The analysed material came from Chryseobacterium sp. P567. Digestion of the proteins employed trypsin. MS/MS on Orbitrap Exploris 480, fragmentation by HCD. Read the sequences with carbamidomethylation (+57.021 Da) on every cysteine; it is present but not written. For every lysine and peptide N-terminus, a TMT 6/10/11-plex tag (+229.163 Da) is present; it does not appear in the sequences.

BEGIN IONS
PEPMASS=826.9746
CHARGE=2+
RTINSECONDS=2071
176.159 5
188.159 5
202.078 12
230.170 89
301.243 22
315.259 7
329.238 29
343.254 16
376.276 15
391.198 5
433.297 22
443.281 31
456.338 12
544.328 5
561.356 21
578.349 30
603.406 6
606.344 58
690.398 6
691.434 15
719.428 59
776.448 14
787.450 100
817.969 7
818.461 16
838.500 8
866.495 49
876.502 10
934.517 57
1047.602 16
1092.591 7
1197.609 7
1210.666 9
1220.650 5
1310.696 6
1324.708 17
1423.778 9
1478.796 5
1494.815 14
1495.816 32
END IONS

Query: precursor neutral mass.
Evaluating 2 × (m/z − 1.00728) gives 1651.935 Da.

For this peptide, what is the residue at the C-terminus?
The residue is lysine (K).

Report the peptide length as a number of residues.
Residues: 10.

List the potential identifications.
VNYIFPEQGK (prob. 99%)

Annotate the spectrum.
m/z 376.276: y1
m/z 433.297: y2
m/z 561.356: y3
m/z 690.398: y4
m/z 787.450: y5
m/z 934.517: y6
m/z 1047.602: y7
m/z 1210.666: y8
m/z 1324.708: y9
m/z 329.238: b1
m/z 443.281: b2
m/z 606.344: b3
m/z 719.428: b4
m/z 866.495: b5
m/z 1092.591: b7
m/z 1220.650: b8
m/z 544.328: y3-17
m/z 301.243: a1
m/z 578.349: a3
m/z 691.434: a4
m/z 838.500: a5
m/z 817.969: precursor-18^2+
m/z 818.461: precursor-17^2+
m/z 391.198: internal NYI
m/z 230.170: intact tag

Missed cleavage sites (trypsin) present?
There are none.

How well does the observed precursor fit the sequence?
The m/z should be 826.9742 in theory, so the error is +0.4 ppm.

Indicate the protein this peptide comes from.
3',5'-cyclic-nucleotide phosphodiesterase (EG352_01295, A0AAD0YSC2, Chryseobacterium indologenes), residues 300 to 309.

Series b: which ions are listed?
b1, b2, b3, b4, b5, b7 and b8.